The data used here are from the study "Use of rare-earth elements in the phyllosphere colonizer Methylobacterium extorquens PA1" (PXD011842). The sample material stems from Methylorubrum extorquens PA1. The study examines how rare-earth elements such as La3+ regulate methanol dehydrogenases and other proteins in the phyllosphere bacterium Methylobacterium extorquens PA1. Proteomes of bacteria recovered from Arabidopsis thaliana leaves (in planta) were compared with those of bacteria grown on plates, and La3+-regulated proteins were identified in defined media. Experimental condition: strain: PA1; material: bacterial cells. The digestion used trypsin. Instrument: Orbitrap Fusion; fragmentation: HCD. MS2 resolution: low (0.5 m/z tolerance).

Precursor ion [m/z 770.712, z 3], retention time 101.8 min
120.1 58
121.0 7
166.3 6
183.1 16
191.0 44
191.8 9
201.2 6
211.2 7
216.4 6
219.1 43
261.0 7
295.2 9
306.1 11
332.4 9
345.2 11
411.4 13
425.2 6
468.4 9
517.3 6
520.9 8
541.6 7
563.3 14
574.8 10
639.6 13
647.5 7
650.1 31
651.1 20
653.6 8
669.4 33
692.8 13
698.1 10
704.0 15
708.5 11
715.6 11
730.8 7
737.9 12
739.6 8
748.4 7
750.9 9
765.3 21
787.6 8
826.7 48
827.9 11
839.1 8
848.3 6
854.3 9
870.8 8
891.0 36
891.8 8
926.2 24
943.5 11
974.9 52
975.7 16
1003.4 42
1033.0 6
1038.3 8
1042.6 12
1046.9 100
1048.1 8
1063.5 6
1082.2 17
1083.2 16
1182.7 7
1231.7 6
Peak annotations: 166.3: y2²⁺ +RR, 574.8: y10²⁺, 639.6: y11²⁺ +E, 704.0: y12²⁺ +E, 926.2: y16²⁺, 974.9: y17²⁺ +P, 1003.4: y18²⁺ +G, 669.4: y18³⁺, 1046.9: y19²⁺ +S, 698.1: y19³⁺, 1082.2: y20²⁺ +A, 219.1: b2 +FA, 306.1: b3 +S, 517.3: b10²⁺, 730.8: b14²⁺, 201.2: b2-H2O, 345.2: b4-H2O, 191.0: a2, 650.1: y5 or y17³⁺, 120.1: Imm-F
Interpretation: FASGPAEIMEEINASIGFDRR - almost certain, 99%
Molecular formula: C100H156N28O33S | Calculated mass: 2309.1110 Da | Share of listed intensity explained: 52% | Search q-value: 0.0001 | Protein: Argininosuccinate lyase (argH, A9W714) | Precursor neutral mass: 2309.114 Da | Residues the ladder does not order: A6-M9, I12-A14, S15-D19